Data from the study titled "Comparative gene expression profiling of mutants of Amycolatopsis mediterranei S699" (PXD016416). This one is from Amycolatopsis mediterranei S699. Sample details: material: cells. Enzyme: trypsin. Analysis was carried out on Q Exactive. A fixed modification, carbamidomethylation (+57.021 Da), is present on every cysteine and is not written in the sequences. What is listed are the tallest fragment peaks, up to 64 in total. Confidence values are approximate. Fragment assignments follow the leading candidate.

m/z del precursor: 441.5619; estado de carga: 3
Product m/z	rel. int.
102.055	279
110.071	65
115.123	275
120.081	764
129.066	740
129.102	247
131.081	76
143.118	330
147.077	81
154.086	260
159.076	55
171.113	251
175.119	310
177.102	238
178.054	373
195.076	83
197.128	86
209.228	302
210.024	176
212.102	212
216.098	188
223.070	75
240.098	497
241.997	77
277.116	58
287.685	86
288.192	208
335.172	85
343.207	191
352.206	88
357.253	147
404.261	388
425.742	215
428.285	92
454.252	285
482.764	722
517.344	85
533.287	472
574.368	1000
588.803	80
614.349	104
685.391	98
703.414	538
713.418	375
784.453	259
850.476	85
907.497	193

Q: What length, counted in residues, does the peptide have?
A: 12 residues.

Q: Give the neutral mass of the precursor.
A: The value is 1321.664 Da, the product of (m/z − 1.00728) and 3.

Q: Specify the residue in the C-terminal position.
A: Arginine (R).

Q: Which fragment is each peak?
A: 102.055 a1, 120.081 imm F, 131.081 int(TG-CO), 143.118 int(GL-CO), 159.076 int(TG), 171.113 int(GL), 175.119 y1, 216.098 int(TGG), 240.098 b2-H2O, 277.116 int(FE), 287.685 y5++, 352.206 y6++, 404.261 y3, 425.742 y7++, 454.252 y8++, 482.764 y9++, 517.344 y4, 533.287 y10++, 574.368 y5, 588.803 y11-NH3++, 703.414 y6, 850.476 y7, 907.497 y8

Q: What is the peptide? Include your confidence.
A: EQTGGFEGLTKR
Confidence: confident, 99%
Other contenders: none close